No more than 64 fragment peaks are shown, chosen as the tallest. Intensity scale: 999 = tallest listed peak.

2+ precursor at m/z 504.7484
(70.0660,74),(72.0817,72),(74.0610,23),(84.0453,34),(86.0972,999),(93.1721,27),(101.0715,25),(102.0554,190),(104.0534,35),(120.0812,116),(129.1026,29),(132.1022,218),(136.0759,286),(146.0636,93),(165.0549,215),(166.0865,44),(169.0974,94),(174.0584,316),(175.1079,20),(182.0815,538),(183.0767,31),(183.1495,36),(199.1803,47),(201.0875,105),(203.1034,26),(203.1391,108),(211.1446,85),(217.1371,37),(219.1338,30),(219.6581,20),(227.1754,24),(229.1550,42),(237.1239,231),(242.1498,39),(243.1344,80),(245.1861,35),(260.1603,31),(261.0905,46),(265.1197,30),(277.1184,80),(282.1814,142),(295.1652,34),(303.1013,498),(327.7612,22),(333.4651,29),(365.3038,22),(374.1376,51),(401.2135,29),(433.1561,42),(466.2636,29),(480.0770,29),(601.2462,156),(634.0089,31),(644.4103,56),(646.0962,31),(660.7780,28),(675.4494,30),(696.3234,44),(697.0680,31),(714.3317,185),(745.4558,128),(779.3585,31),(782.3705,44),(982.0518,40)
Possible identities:
1) TTDDPALLY, probability 0.99
Modifications: none
Molecular formula: C45H69N9O17
Precursor error: +1.1 ppm
Explained intensity: 40%
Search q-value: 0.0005
From protein: Membrane progestin receptor alpha (PAQR7, Q86WK9)
Protein positions: 232-240
Protein's organism: Homo sapiens
Order not fixed by the main ion series: P5-A6
Assigned peaks: 182.0815 y1 | 295.1652 y2 | 203.1034 b2 | 433.1561 b4 | 601.2462 b6 | 714.3317 b7 | 696.3234 b7-18 | 74.0610 a1 | 175.1079 a2 | 282.1814 int(PAL) | 70.0660 imm(P) | 86.0972 imm(L/I) | 136.0759 imm(Y)

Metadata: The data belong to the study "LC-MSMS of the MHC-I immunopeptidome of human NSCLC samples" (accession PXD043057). The sample material stems from Homo sapiens. Experimental condition: material: lung tumor tissue; clinical group: non-small cell lung carcinoma; extract: MHC class I immunoprecipitation (W6/32), eluted peptides. The spectra come from peptides that were not subjected to protease digestion. Instrument = orbitrap.